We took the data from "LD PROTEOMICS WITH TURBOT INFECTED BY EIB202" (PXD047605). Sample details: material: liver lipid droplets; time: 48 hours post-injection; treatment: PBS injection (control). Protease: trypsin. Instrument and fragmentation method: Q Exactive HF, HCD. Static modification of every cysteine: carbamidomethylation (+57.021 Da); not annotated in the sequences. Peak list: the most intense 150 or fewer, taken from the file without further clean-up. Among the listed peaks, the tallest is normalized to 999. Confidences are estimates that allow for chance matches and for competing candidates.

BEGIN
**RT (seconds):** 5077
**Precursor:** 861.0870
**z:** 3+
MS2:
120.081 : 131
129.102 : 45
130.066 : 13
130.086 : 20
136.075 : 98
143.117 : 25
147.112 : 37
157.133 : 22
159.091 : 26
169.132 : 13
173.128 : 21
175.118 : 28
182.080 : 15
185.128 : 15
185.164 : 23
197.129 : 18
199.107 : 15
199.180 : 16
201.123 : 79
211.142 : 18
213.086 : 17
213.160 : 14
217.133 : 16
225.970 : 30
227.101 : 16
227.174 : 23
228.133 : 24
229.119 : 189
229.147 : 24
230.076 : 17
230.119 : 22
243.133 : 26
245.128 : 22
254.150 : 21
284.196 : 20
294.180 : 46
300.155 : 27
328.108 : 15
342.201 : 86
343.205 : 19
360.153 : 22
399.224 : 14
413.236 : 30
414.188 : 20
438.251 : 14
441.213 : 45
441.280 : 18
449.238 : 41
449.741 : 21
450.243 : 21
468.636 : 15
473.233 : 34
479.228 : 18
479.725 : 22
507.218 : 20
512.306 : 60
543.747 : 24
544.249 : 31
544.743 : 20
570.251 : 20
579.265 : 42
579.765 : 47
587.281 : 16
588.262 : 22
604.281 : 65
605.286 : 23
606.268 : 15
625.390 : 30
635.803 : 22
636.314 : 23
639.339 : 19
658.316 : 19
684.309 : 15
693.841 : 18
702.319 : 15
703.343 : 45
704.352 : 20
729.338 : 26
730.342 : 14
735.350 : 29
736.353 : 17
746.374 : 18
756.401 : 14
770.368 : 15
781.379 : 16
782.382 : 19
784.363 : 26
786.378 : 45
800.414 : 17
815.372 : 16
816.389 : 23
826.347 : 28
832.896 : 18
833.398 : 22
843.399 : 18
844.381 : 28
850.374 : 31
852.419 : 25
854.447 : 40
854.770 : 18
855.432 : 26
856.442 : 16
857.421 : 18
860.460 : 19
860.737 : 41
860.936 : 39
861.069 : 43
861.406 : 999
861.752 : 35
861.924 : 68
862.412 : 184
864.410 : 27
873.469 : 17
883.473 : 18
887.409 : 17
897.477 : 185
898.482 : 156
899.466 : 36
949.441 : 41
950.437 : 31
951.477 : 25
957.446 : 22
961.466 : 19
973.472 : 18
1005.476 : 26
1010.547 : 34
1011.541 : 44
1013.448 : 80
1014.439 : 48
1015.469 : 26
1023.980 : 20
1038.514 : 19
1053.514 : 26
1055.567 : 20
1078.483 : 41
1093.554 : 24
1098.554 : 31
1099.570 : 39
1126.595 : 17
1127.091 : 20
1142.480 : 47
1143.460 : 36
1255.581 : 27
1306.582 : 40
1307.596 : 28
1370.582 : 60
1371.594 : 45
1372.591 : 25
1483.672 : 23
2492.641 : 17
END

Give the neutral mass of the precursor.
A neutral mass of 2580.239 Da follows from (m/z − 1.00728) × 3.

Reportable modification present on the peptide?
The answer is yes: oxidation on M16 and oxidation on M19.

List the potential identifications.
{"VEIVAINDPFIDLEYM[Oxidation]VYM[Oxidation]FK": 0.90}

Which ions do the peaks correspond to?
immonium F 120.081 | y1-H2O 129.102 | y1-NH3 130.086 | immonium Y 136.075 | y1 147.112 | a2 201.123 | b2 229.119 | int IVA 284.196 | y2 294.180 | b3 342.201 | b3 isotope 343.205 | int DPF 360.153 | int EIVA 413.236 | y3 441.213 | y7++ 507.218 | b5 512.306 | y4 604.281 | y4 isotope 605.286 | b6 625.390 | y5 703.343 | y5 isotope 704.352 | y6-CH4SO 786.378 | y6 850.374 | b8 854.447 | precursor-NH3+++ 855.432 | y13++ 864.410 | y7-CH4SO 949.441 | y7-CH4SO isotope 950.437 | y7 1013.448 | y8-CH4SO 1078.483 | y8 1142.480 | y9 1255.581 | y10 1370.582 | y10 isotope 1371.594 | y10 2nd isotope 1372.591 | y11 1483.672

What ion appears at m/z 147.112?
Assignment for m/z 147.112: y1, i.e. the last residue (K), charge 1+.

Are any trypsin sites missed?
None present.

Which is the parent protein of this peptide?
Glyceraldehyde-3-phosphate dehydrogenase (gapdh, A0A8D3D9T0), residues 41 to 61; the same sequence is also encoded elsewhere (other genes: 3).